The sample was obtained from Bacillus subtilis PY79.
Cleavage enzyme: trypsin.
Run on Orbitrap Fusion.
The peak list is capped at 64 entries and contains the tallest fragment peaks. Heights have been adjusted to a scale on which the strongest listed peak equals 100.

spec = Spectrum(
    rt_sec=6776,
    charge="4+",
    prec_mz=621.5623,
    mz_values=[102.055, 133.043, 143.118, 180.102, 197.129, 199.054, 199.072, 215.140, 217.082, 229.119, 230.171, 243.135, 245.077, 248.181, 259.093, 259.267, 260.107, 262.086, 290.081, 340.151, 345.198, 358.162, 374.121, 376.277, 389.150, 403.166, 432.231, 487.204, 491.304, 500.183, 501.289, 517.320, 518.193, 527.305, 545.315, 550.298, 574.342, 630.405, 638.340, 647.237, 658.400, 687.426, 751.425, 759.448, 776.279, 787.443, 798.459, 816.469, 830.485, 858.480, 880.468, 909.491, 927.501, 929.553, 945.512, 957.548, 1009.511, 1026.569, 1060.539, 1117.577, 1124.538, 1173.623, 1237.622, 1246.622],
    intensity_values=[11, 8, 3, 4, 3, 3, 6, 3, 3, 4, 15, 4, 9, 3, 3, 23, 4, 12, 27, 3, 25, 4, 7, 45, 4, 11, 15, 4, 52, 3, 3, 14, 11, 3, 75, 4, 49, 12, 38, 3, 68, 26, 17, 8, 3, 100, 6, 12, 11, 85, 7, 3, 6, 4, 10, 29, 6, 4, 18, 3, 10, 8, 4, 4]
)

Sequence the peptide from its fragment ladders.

The precursor ion (m/z 621.5623, charge 4+) has a neutral mass of 2482.220 Da.

The y ladder begins at 19.018 (water plus a proton) and is read from the C-terminus:
y1 376.277: +357.259 = K(+229.16)
y2 491.304: +115.027 = D
y3 638.340: +147.036 = M(+15.99)
y4 751.425: +113.085 = L/I
y5 880.468: +129.043 = E
y6 1009.511: +129.043 = E
y7 1124.538: +115.027 = D
y8 1237.622: +113.084 = L/I
From: last y ion; to: whole peptide (MH+); difference: 1245.61 = unidentified residues

b series, N-terminal residue first, counted from a proton (1.007):
b1 345.198: +344.191 = perhaps D, after taking off the terminal +229.16
b2 432.231: +87.033 = S
b3 545.315: +113.084 = L/I
b4 658.400: +113.085 = L/I
b5 787.443: +129.043 = E
b6 858.480: +71.037 = A
b7 957.548: +99.068 = V
b8 1117.577: +160.029 = C(+57.02)
b9 1246.622: +129.045 = E

Combined: [gap 344.191]SLLEAVC(+57.02)ELDEELM(+15.99)DK(+229.16). These steps give only the mass of each gap. Mass does not tell L from I, so L stands for either.

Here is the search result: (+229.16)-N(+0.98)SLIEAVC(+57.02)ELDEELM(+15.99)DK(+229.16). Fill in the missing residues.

344.191 = (+229.16)-N(+0.98) (calculated 344.190)
The whole peptide comes to 2482.222 Da, against 2482.220 measured.

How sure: 99%
Assigned peaks: b5 (787.44), b6 (858.48), b3 (545.32), b4 (658.40), y2 (491.30), y3-CH4SO (574.34), y1 (376.28), y3 (638.34), b7 (957.55), internal C(+57.02)E (290.08), y4-CH4SO (687.43), b1 (345.20), y7-CH4SO (1060.54), y4 (751.43), b2 (432.23), tag ion (230.17), a3 (517.32), y5-CH4SO (816.47), internal C(+57.02)E-CO (262.09), a4 (630.41), immonium E (102.06), a6 (830.49), internal C(+57.02)EL (403.17), internal C(+57.02)ELD (518.19), y7 (1124.54), y6-CH4SO (945.51), internal DE (245.08), immonium C(cam) (133.04), a5 (759.45), y8-CH4SO (1173.62), y5 (880.47), internal DEE (374.12), y6 (1009.51), internal IE (243.14), b9 (1246.62), internal VC(+57.02)E (389.15), a7 (929.55), y8 (1237.62), internal ELDE (487.20), internal LD (229.12), internal ELD (358.16), internal VC(+57.02) (260.11), internal IE-CO (215.14), internal ELD-H2O (340.15), internal EE (259.09), b3-H2O (527.31), b8 (1117.58), internal DE-CO (217.08)